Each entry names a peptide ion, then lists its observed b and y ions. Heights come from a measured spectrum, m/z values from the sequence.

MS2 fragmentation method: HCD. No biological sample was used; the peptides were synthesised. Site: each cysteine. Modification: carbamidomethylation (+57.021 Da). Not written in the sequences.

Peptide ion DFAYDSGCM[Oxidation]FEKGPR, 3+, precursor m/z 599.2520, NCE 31
1. (175.119 | 6) y1
2. (263.103 | 96) b2
3. (272.172 | 5) y2
4. (329.193 | 25) y3
5. (334.140 | 34) b3
6. (440.721 | 1) y7^2+
7. (457.288 | 19) y4
8. (520.736 | 7) y8^2+
9. (549.247 | 19) y9^2+
10. (586.331 | 10) y5
11. (592.763 | 78) y10^2+
12. (650.276 | 91) y11^2+
13. (731.808 | 84) y12^2+
14. (733.399 | 13) y6
15. (767.327 | 100) y13^2+
16. (880.435 | 6) y7
17. (1040.465 | 4) y8
18. (1097.487 | 6) y9
19. (1184.519 | 5) y10
20. (1299.546 | 5) y11

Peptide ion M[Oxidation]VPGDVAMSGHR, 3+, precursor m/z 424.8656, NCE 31
1. (156.593 | 1) y2^2+
2. (175.119 | 34) y1
3. (228.619 | 7) y4^2+
4. (247.111 | 22) b2
5. (294.140 | 4) y5^2+
6. (312.178 | 9) y2
7. (329.658 | 1) y6^2+
8. (369.199 | 24) y3
9. (456.231 | 100) y4
10. (465.217 | 3) y9^2+
11. (513.743 | 30) y10^2+
12. (516.212 | 10) b5
13. (587.272 | 94) y5
14. (615.281 | 10) b6
15. (658.309 | 93) y6
16. (686.318 | 3) b7
17. (757.377 | 25) y7
18. (872.404 | 16) y8
19. (929.426 | 48) y9

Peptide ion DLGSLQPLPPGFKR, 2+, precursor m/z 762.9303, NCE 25
1. (373.172 | 9) b4
2. (486.256 | 13) b5
3. (520.306 | 4) y9^2+
4. (614.314 | 22) b6
5. (648.875 | 9) y12^2+
6. (701.409 | 39) y6
7. (705.417 | 13) y13^2+
8. (824.451 | 13) b8
9. (911.546 | 100) y8
10. (1039.605 | 17) y9

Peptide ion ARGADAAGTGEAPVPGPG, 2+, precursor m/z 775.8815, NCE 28
1. (173.092 | 39) y2
2. (230.114 | 14) y3
3. (327.166 | 100) y4
4. (471.231 | 4) b5
5. (479.223 | 2) b11^2+
6. (514.741 | 2) b12^2+
7. (523.287 | 3) y6
8. (563.268 | 2) b13^2+
9. (613.305 | 2) b7
10. (771.374 | 1) b9
11. (957.438 | 5) b11
12. (1028.476 | 10) b12
13. (1224.597 | 70) b14
14. (1378.671 | 3) b16

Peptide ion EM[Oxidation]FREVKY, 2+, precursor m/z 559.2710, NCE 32
1. (182.081 | 68) y1
2. (277.085 | 10) b2
3. (310.176 | 73) y2
4. (355.152 | 6) b5^2+
5. (409.245 | 11) y3
6. (468.734 | 21) b7^2+
7. (494.750 | 7) y7^2+
8. (580.255 | 8) b4
9. (694.388 | 9) y5
10. (709.297 | 64) b5
11. (808.366 | 100) b6
12. (841.457 | 40) y6
13. (936.461 | 26) b7
14. (988.492 | 4) y7

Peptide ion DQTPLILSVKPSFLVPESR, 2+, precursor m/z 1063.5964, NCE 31
1. (175.119 | 7) y1
2. (244.093 | 27) b2
3. (262.151 | 16) y2
4. (345.140 | 20) b3
5. (391.194 | 1) y3
6. (442.193 | 3) b4
7. (488.246 | 43) y4
8. (555.277 | 15) b5
9. (580.327 | 3) y10^2+
10. (587.315 | 9) y5
11. (640.366 | 5) b12^2+
12. (668.361 | 17) b6
13. (700.399 | 3) y6
14. (729.919 | 6) y13^2+
15. (781.445 | 8) b7
16. (786.461 | 7) y14^2+
17. (847.467 | 2) y7
18. (868.477 | 2) b8
19. (891.530 | 50) y16^2+
20. (934.499 | 5) y8
21. (942.054 | 12) y17^2+
22. (967.546 | 2) b9
23. (1006.083 | 6) y18^2+
24. (1031.552 | 100) y9
25. (1159.647 | 44) y10
26. (1258.715 | 19) y11
27. (1345.747 | 52) y12
28. (1458.832 | 50) y13
29. (1571.916 | 10) y14
30. (1638.947 | 3) b15
31. (1685.000 | 2) y15
32. (1782.052 | 11) y16

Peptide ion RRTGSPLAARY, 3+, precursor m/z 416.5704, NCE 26
1. (157.108 | 10) b2^2+
2. (182.081 | 18) y1
3. (207.632 | 8) b3^2+
4. (236.143 | 9) b4^2+
5. (240.632 | 3) y4^2+
6. (279.659 | 80) b5^2+
7. (328.185 | 4) b6^2+
8. (345.700 | 60) y6^2+
9. (384.727 | 27) b7^2+
10. (409.219 | 26) y3
11. (420.246 | 50) b8^2+
12. (455.764 | 44) b9^2+
13. (480.257 | 100) y4
14. (593.341 | 31) y5
15. (690.393 | 58) y6
16. (777.425 | 5) y7
17. (834.447 | 5) y8
18. (935.495 | 5) y9